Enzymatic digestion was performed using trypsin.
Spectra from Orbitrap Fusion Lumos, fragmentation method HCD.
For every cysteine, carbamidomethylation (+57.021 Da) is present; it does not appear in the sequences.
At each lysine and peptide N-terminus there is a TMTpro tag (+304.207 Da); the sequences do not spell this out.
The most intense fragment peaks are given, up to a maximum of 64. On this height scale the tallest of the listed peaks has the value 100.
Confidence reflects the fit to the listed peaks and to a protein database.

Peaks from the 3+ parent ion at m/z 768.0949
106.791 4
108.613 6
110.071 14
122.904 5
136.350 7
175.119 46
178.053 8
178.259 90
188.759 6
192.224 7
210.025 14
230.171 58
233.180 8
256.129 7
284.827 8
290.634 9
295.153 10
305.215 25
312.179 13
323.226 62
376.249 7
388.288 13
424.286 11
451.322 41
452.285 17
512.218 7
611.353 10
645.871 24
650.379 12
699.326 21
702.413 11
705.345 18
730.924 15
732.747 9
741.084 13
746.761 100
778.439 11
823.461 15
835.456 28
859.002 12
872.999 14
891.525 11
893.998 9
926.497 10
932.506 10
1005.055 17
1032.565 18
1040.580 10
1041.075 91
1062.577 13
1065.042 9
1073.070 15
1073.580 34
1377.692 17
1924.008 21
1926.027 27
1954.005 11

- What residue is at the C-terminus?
  Arginine, i.e. R.

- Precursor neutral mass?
  Computed: 2301.263 Da. Method: (m/z − 1.00728) × 3.

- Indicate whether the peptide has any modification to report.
  Yes, report oxidation on M11.

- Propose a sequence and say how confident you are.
  FYKENLGQGVM[+15.9949]VHR
Confidence: secure

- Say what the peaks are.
  - 110.071: immonium H
- 175.119: y1
- 295.153: y2-NH3
- 305.215: cleaved tag
- 312.179: y2
- 424.286: a1
- 452.285: b1
- 645.871: b5++
- 702.413: b6++
- 730.924: b7++
- 746.761: precursor-CH4SO+++
- 823.461: b9++
- 835.456: y12-H2O++
- 872.999: b10++
- 1062.577: y10-CH4SO